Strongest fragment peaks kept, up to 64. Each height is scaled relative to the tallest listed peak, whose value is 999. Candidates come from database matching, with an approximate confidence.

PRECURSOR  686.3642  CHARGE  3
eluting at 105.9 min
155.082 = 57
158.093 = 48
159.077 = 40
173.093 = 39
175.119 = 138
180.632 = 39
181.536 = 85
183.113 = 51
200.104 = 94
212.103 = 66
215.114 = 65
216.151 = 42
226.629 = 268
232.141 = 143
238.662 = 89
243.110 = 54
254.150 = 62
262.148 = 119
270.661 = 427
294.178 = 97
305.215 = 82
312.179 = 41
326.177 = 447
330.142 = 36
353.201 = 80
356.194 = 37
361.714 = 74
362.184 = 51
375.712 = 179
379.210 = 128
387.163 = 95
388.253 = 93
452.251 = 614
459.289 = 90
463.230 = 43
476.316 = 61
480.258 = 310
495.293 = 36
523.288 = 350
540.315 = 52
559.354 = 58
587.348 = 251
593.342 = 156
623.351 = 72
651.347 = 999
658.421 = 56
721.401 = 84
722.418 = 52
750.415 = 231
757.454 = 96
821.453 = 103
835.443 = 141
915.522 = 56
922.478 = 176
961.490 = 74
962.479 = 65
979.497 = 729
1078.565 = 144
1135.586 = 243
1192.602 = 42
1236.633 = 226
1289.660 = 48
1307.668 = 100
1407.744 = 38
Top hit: (tmtpro)-M(ox)AQVATGVGSNQITFGR 99%
Formula: C81[13C]7H146N24[15N]2O28S | Calculated monoisotopic mass: 2056.0696 Da | Explained intensity: 71% | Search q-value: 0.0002 | Precursor neutral mass: 2056.071 Da
Matched peaks: 175.119 -> y1, 232.141 -> y2, 379.210 -> y3, 480.258 -> y4, 593.342 -> y5, 721.401 -> y6, 835.443 -> y7, 922.478 -> y8, 979.497 -> y9, 1078.565 -> y10, 1135.586 -> y11, 1236.633 -> y12, 1307.668 -> y13, 452.251 -> b1, 523.288 -> b2, 651.347 -> b3, 750.415 -> b4, 821.453 -> b5, 158.093 -> y1-NH3, 215.114 -> y2-NH3, 362.184 -> y3-NH3, 463.230 -> y4-NH3, 961.490 -> y9-H2O, 1289.660 -> y13-H2O, 459.289 -> b2-CH4SO, 587.348 -> b3-CH4SO, 757.454 -> b5-CH4SO, 915.522 -> b7-CH4SO, 495.293 -> a2, 623.351 -> a3, 722.418 -> a4, 155.082 -> AT-H2O internal, 159.077 -> TG internal, 173.093 -> AT internal, 200.104 -> AQ internal, 243.110 -> NQ internal, 330.142 -> SNQ internal, 356.194 -> NQI internal, 387.163 -> GSNQ internal, 305.215 -> tag ion

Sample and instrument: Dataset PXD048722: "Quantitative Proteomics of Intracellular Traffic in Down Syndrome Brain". The sample was sourced from Mus musculus. Sample details: strain: Ts65Dn x B6C3F1 offspring; material: cerebral cortex synaptic fraction; extract: Triton-insoluble synaptic fraction. The protease used was trypsin. Data acquired on Orbitrap Fusion.